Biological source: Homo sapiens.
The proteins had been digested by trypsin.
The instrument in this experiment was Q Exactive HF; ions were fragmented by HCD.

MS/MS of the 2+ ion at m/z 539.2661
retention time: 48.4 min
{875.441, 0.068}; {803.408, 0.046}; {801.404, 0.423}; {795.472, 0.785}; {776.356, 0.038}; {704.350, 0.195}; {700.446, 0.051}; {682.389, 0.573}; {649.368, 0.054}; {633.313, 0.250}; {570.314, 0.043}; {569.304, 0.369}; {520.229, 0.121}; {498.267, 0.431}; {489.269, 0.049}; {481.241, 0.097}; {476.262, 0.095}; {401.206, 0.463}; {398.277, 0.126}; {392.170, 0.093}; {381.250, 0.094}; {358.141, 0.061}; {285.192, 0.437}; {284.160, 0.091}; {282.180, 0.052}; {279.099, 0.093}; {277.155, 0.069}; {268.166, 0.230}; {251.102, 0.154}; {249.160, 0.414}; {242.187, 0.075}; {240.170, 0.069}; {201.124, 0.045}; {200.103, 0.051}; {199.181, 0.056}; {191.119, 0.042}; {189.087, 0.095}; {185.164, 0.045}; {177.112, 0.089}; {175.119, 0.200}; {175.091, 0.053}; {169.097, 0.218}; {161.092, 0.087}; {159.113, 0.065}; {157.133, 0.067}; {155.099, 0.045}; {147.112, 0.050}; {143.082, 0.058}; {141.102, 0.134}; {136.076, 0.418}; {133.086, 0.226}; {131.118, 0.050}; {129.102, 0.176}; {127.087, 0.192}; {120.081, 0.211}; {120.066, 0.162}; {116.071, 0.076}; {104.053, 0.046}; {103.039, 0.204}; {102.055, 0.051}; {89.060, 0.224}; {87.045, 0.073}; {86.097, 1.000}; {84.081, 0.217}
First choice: MAEELESLR (0.90)
Theoretical neutral mass: 1076.5172 Da
Explained intensity: 13%
Cleavages seen: 2 of 8
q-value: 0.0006
From protein: Serine/threonine-protein kinase MRCK gamma (CDC42BPG, Q6DT37)
Species: Homo sapiens
What each peak is:
imm L/I: 86.097
imm E: 102.055
imm M: 104.053
a2: 175.091
y1: 175.119
y7: 875.441